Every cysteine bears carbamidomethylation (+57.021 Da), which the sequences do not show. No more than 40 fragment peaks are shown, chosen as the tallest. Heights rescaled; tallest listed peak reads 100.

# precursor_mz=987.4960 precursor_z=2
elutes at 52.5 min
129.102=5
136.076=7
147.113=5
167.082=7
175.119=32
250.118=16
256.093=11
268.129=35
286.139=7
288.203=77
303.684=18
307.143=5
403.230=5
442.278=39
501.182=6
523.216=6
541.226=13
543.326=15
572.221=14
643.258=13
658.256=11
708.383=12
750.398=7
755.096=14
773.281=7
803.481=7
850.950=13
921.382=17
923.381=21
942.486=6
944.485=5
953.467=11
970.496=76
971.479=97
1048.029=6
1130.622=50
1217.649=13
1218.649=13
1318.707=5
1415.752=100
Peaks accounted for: y13+ = 1415.752, y2+ = 288.203, y10+ = 1130.622, y4+ = 442.278, internal-PST-H2O = 268.129, y1+ = 175.119, y5+ = 543.326, y11+ iso1 = 1218.649, b6-H2O+ = 541.226, y16++ = 850.950, y11+ = 1217.649, y13++ = 708.383, b3-H2O+ = 256.093, y7+ = 803.481, internal-PST = 286.139, y14-NH3++ = 750.398, y12+ = 1318.707
Suggested sequence: DSAPSTPTSPTEFLTPGLR
Reliability: firm, 99%
Modifications: none
Chemical formula: C86H136N22O31
Monoisotopic mass: 1972.9742 Da
Intensity explained: 54%
Cleavages seen: 10 of 18
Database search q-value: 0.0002
Source protein: Sacsin (SACS, Q9NZJ4)
Species: Homo sapiens
Precursor neutral mass: 1972.977 Da

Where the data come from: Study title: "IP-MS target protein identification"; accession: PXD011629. Sample conditions: material: SDS-PAGE gel band of immunoprecipitate; treatment: immunoprecipitation with monoclonal antibody; extract: antibody pull-down, in-gel digest. The protease here was trypsin. Ion dissociation was performed by HCD.